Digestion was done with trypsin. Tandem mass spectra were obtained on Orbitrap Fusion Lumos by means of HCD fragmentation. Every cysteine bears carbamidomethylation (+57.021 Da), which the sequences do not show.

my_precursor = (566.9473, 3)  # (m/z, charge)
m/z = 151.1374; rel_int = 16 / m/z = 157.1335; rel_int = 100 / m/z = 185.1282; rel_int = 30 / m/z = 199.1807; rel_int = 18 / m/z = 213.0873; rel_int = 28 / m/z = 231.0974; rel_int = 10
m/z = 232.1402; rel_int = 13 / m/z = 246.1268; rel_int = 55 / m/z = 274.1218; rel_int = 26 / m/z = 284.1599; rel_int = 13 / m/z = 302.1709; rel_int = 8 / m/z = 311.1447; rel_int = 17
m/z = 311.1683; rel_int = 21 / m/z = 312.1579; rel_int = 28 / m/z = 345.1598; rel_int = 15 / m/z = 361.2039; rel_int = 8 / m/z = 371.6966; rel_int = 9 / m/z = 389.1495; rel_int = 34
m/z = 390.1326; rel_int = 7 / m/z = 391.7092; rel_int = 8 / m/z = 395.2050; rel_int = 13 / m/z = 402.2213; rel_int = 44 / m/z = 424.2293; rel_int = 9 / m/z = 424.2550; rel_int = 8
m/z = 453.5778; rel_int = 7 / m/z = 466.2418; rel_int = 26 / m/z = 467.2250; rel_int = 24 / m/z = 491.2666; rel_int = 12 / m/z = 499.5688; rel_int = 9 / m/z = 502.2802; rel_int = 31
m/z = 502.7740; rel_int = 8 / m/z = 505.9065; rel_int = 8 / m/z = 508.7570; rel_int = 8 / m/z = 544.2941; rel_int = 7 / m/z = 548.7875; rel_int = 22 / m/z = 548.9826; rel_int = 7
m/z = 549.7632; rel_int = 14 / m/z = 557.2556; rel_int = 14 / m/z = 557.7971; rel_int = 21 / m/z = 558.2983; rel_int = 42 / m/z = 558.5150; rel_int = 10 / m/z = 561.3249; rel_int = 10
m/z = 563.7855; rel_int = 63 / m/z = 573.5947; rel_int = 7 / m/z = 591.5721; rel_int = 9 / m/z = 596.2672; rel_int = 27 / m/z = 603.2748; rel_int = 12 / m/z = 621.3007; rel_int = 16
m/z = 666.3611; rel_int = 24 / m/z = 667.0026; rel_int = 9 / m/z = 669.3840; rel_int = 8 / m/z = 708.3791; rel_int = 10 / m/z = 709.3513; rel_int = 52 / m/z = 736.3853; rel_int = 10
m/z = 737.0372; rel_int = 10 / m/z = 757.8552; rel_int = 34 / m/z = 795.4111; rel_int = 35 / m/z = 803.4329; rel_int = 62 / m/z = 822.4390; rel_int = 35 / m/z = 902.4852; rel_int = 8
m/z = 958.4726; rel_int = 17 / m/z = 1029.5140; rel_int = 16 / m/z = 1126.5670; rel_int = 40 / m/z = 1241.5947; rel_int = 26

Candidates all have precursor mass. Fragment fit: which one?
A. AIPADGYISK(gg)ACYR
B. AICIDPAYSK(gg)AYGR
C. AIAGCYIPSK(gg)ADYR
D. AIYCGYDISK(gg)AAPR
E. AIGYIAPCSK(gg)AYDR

B: AICIDPAYSK(gg)AYGR. Matched b and y ions: 2 for A, 14 for B, 2 for C, 2 for D and 2 for E.

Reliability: 99%
Peaks accounted for:
157.1335	a2
185.1282	b2
232.1402	y2
345.1598	b3
389.1495	internal CID
395.2050	y3
466.2418	y4
563.7855	y9++
621.3007	y10++
708.3791	y5
757.8552	y12++
795.4111	y6
958.4726	y7
1029.5140	y8
1126.5670	y9
1241.5947	y10